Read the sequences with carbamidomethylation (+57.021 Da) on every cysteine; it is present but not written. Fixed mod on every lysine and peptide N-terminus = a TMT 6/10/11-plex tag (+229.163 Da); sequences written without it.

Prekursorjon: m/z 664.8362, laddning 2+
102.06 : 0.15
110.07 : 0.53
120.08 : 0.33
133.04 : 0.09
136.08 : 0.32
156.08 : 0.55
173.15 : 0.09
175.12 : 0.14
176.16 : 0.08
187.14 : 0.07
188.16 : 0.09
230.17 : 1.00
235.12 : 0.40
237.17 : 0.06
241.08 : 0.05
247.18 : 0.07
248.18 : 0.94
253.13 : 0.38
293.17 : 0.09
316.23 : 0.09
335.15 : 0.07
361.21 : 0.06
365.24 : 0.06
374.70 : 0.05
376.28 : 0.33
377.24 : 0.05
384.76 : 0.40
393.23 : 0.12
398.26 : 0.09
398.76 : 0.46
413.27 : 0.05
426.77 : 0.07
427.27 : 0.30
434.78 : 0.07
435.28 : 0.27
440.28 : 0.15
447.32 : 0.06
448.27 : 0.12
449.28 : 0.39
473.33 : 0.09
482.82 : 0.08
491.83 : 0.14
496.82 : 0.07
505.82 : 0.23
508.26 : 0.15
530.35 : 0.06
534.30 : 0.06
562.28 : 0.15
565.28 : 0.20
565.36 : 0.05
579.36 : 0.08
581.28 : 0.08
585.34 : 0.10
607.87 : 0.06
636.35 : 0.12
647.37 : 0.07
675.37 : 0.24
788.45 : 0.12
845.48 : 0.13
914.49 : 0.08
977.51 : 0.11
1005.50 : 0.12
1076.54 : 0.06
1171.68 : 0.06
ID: MNSLLGCAPH [99%]
PTMs: only the fixed ones | Molecular formula: C53[13C]4H94N15[15N]O16S2 | Calculated mass: 1327.6580 Da | Error: -0.1 ppm | Explained intensity: 36% | Bond coverage: 8 of 9 | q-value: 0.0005 | Protein's organism: Bos taurus | Precursor neutral mass: 1327.658 Da | Termini: one end was not made by the enzyme | Stretches of unproven order: N2-S3
Assignments:
102.06 : 0.15 unknown
110.07 : 0.53 H immonium
120.08 : 0.33 unknown
133.04 : 0.09 C(cam) immonium
136.08 : 0.32 unknown
156.08 : 0.55 y1
173.15 : 0.09 unknown
175.12 : 0.14 unknown
176.16 : 0.08 unknown
187.14 : 0.07 unknown
188.16 : 0.09 unknown
230.17 : 1.00 intact tag
235.12 : 0.40 y2-H2O
237.17 : 0.06 unknown
241.08 : 0.05 unknown
247.18 : 0.07 unknown
248.18 : 0.94 unknown
253.13 : 0.38 y2
293.17 : 0.09 unknown
316.23 : 0.09 unknown
335.15 : 0.07 unknown
361.21 : 0.06 b1
365.24 : 0.06 unknown
374.70 : 0.05 unknown
376.28 : 0.33 unknown
377.24 : 0.05 unknown
384.76 : 0.40 unknown
393.23 : 0.12 unknown
398.26 : 0.09 unknown
398.76 : 0.46 unknown
413.27 : 0.05 unknown
426.77 : 0.07 unknown
427.27 : 0.30 unknown
434.78 : 0.07 unknown
435.28 : 0.27 unknown
440.28 : 0.15 unknown
447.32 : 0.06 unknown
448.27 : 0.12 unknown
449.28 : 0.39 unknown
473.33 : 0.09 unknown
482.82 : 0.08 unknown
491.83 : 0.14 unknown
496.82 : 0.07 unknown
505.82 : 0.23 unknown
508.26 : 0.15 unknown
530.35 : 0.06 unknown
534.30 : 0.06 a3
562.28 : 0.15 b3
565.28 : 0.20 unknown
565.36 : 0.05 unknown
579.36 : 0.08 unknown
581.28 : 0.08 unknown
585.34 : 0.10 unknown
607.87 : 0.06 unknown
636.35 : 0.12 unknown
647.37 : 0.07 a4
675.37 : 0.24 b4
788.45 : 0.12 b5
845.48 : 0.13 b6
914.49 : 0.08 unknown
977.51 : 0.11 a7
1005.50 : 0.12 b7
1076.54 : 0.06 b8
1171.68 : 0.06 unknown

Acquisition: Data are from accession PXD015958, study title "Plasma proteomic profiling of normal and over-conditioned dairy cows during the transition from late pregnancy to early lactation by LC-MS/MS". The material is from Bos taurus. The study asks how the plasma proteome of dairy cows changes during the transition from late pregnancy to early lactation, and whether it differs between over-conditioned (high body condition score) and normal cows. Plasma from 5 cows per group at days -49, +7 and +21 relative to calving was measured by TMT 10plex quantitative proteomics, with a pooled internal standard in each plex. Conditions of this sample: strain: Holstein; material: blood plasma. The proteins had been digested by trypsin. Spectra were acquired on Q Exactive Plus.